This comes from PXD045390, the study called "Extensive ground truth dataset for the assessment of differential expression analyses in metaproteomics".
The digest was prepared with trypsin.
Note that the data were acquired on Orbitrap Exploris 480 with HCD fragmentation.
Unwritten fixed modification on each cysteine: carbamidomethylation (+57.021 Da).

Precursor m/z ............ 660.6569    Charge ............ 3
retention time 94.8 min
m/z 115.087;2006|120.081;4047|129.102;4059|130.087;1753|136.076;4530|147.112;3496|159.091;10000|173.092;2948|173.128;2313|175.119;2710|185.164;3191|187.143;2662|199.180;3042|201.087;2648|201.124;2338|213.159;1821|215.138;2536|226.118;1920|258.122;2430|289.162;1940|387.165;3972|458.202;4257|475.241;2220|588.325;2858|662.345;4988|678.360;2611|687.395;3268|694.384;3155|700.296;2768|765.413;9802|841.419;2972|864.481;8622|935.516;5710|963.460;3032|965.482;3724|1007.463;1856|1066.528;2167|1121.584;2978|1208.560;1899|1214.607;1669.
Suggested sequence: ITPPTM[Oxidation]EQPQYNIFER 0.90
Formula: C88H134N22O28S
Calculated monoisotopic mass: 1978.9459 Da
Precursor error: +1.5 ppm
Order taken from the database: I1-T2, P3-Q8, P9-Q10, N12-I13, F14-E15
Peak labels: 136.076 immonium Y, 120.081 immonium F, 841.419 y6, 175.119 y1, 187.143 a2, 678.360 y5, 215.138 b2, 1066.528 y8, 226.118 y3++